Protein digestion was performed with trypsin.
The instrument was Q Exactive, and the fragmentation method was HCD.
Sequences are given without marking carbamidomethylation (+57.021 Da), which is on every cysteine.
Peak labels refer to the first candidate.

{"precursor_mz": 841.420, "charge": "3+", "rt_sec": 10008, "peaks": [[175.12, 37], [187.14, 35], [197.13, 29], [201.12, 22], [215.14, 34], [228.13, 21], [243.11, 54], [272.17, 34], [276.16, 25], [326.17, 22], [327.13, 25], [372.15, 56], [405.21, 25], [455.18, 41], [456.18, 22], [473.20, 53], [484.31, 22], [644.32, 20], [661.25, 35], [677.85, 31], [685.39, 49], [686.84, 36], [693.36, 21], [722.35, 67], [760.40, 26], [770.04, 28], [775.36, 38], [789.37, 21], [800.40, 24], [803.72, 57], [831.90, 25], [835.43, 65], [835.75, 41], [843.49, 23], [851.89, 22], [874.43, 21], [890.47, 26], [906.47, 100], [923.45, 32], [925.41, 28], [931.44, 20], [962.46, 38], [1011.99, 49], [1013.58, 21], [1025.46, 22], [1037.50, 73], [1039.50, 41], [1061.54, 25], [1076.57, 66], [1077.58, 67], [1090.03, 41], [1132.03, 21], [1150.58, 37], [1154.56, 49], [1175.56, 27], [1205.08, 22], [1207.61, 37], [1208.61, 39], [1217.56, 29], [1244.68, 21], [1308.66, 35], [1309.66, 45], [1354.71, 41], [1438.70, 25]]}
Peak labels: y6 760.40 | y7 +Y 923.45 | y8 +N 1037.50 | y9 +L 1150.58 | y10++ +H 644.32 | y15++ 962.46 | y16++ +V 1011.99 | y18++ +GV 1090.03 | y19++ +E 1154.56 | y19+++ 770.04 | y20++ +T 1205.08 | y20+++ 803.72 | b2 +IT 215.14 | b12++ 686.84 | b14++ +LN 800.40 | b19++ 1132.03 | y13-H2O++ 831.90 | b2-H2O 197.13 | b3-H2O 326.17 | a2 187.14 | precursor-NH3+++ 835.75
Proposed sequence: ITEGVVKDEYTHLNYGQEWLK
Probability: 0.99
Other contenders: none
PTMs: none
Chemical formula: C115H172N28O36
Calculated mass: 2521.2489 Da
Intensity explained: 32%
Precursor neutral mass: 2521.238 Da
Residues the ladder does not order: G4-V5, K7-T11, G16-W19, L20-K21